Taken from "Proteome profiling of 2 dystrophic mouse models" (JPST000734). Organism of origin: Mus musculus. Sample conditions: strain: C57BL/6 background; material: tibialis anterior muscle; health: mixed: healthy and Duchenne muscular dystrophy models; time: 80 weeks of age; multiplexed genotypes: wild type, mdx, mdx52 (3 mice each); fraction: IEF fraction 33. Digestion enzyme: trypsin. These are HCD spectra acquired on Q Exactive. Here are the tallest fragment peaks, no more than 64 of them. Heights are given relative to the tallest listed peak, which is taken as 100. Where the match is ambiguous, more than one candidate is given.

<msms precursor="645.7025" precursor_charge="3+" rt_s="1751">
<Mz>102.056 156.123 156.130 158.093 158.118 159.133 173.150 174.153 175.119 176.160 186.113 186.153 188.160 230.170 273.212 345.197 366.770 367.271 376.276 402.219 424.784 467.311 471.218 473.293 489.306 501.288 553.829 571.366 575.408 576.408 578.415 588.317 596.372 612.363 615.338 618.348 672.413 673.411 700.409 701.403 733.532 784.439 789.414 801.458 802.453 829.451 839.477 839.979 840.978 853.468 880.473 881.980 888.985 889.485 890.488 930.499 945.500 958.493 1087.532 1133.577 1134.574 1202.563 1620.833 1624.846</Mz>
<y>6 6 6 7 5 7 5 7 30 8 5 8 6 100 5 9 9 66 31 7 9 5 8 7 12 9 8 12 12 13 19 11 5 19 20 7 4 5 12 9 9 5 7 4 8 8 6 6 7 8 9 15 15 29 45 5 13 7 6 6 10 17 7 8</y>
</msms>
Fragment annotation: 376.276 y1, 733.532 y2, 367.271 y2++, 424.784 y3++, 489.306 y4++, 553.829 y5++, 618.348 y6++, 571.366 b2, 700.409 b3, 829.451 b4, 958.493 b5, 1087.532 b6, 1202.563 b7, 672.413 a3, 801.458 a4, 930.499 a5, 102.056 E immonium, 230.170 tag ion
Shortlist:
  [TMT6plex]-LK[Succinyl]EEEEDK[TMT6plex]K[TMT6plex] [90%]
Mods: a TMT 6/10/11-plex tag on the N-terminus, succinylation on K2, a TMT 6/10/11-plex tag on K8 and a TMT 6/10/11-plex tag on K9
Formula: C76[13C]12H146N15[15N]3O29
Monoisotopic mass: 1934.0817 Da
Precursor mass error: +2.1 ppm
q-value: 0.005
From protein: Calreticulin (Calr, P14211)
Taxon: Mus musculus
Order taken from the database: L1-K2